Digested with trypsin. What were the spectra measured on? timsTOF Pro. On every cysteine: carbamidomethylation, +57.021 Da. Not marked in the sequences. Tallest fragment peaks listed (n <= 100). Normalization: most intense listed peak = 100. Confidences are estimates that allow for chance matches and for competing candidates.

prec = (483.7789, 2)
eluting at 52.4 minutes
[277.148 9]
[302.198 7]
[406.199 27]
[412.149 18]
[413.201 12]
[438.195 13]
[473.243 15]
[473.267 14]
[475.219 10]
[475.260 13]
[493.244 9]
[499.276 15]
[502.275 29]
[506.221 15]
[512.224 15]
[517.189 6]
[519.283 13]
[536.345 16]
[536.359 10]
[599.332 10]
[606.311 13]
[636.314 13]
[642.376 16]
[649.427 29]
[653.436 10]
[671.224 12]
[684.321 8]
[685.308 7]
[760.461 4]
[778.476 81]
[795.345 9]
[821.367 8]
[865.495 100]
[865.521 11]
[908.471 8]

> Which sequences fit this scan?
{"TSELYLIK": 0.99}

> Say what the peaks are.
865.495 y7 | 778.476 y6 | 649.427 y5 | 406.199 int. ELY | 536.345 y4 | 475.260 precursor-17^2+ | 519.283 int. ELYL | 413.201 b4-18 | 760.461 y6-18

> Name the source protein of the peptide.
SusD family protein (SAMN05444388_102202, A0A1M5IQ07), residues 325 to 332.

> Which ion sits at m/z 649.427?
For m/z 649.427, the assignment is y5: the last 5 residues (LYLIK), charge 1+.